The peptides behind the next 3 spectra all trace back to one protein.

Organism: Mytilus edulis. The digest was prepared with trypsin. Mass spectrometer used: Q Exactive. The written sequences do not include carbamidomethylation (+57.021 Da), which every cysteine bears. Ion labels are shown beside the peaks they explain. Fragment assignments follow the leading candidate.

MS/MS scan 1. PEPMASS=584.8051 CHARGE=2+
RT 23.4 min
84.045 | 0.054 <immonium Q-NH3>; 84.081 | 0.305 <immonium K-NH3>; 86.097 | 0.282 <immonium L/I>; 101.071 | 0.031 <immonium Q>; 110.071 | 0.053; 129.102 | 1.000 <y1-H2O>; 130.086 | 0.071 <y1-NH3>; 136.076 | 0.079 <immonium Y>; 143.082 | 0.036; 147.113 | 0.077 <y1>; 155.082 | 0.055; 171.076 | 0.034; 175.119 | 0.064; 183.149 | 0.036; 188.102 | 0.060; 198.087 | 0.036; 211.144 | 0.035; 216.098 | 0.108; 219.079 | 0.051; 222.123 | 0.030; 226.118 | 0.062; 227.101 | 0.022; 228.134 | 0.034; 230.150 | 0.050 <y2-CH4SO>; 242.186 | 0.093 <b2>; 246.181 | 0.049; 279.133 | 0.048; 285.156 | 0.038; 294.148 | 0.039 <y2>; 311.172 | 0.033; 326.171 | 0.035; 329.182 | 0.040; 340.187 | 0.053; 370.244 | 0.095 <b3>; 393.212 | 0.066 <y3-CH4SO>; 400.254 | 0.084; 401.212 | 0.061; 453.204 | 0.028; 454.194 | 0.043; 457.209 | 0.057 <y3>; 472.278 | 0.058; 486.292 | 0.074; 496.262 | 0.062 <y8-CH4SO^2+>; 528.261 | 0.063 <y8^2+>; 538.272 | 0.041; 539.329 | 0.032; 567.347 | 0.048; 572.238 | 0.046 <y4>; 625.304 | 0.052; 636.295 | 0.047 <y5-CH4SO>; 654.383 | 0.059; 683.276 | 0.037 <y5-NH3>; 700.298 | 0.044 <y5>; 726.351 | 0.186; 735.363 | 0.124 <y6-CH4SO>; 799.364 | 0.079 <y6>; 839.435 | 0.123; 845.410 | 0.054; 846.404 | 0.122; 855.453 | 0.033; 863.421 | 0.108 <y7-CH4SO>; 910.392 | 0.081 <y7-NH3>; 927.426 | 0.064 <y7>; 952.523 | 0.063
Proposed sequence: LKQVQDYM[Oxidation]K (near certain, 99%)

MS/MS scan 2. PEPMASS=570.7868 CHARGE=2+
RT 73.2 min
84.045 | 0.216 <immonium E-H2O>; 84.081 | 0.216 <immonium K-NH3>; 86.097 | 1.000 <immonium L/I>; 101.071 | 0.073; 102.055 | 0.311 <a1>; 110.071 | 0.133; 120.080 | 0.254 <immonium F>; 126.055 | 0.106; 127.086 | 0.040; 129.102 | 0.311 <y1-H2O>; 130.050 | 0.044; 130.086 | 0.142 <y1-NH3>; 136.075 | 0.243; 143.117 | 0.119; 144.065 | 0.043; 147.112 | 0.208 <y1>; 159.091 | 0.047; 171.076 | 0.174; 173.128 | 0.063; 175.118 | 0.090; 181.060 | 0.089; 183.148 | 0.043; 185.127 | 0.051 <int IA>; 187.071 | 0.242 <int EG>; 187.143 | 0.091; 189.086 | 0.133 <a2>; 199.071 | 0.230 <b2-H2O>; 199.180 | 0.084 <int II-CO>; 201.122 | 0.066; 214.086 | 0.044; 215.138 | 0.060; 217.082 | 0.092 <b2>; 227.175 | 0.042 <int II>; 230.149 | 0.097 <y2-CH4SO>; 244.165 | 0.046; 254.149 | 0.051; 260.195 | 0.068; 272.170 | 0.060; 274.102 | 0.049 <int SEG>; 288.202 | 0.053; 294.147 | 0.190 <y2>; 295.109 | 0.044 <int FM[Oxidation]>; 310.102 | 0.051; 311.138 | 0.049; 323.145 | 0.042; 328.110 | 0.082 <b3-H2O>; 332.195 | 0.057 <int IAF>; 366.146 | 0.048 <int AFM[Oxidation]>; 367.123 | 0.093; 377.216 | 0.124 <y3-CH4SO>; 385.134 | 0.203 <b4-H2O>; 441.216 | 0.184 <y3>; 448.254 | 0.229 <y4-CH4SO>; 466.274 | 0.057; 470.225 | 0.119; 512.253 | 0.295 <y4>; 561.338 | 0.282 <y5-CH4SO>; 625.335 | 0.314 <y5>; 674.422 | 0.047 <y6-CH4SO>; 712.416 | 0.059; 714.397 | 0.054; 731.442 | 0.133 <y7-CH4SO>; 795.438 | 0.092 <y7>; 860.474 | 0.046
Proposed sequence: ESEGIIAFM[Oxidation]K (very likely, 90%)

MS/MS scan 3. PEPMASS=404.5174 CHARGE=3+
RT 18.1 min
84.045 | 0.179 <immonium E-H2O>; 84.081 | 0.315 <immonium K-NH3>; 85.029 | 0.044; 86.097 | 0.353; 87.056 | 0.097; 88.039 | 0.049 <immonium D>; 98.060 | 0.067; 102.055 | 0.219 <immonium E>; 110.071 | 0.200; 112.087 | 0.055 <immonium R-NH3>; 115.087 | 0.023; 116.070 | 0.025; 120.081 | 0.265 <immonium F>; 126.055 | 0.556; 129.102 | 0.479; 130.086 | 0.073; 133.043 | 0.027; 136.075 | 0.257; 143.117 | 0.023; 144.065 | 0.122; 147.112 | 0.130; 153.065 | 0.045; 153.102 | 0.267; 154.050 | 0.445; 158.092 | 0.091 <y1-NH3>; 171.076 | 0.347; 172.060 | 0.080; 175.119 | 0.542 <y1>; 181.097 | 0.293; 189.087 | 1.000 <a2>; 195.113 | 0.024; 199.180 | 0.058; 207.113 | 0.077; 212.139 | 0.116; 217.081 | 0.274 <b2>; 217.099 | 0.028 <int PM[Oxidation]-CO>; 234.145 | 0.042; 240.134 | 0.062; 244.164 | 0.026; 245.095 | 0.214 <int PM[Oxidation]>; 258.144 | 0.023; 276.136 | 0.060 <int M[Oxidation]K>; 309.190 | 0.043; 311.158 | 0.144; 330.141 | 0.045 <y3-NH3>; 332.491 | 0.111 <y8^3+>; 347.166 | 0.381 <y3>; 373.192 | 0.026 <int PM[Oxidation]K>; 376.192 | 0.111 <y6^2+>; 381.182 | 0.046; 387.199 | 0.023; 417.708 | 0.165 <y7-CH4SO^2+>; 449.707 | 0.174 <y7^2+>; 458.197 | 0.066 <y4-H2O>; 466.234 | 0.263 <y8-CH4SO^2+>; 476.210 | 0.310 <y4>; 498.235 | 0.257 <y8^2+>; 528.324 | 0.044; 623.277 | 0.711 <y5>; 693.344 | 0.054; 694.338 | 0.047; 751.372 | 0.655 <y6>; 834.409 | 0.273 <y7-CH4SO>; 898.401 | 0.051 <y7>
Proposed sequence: SEPM[Oxidation]KFEGDR (near certain, 99%)

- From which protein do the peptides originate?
  Protein disulfide-isomerase (MEDL_18638, A0A8S3RB33).

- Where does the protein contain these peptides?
  ESEGIIAFMK (132-141), LKQVQDYMK (268-276), SEPMKFEGDR (585-594).

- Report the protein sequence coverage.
  The protein has 617 residues and they cover 29 of them (5%).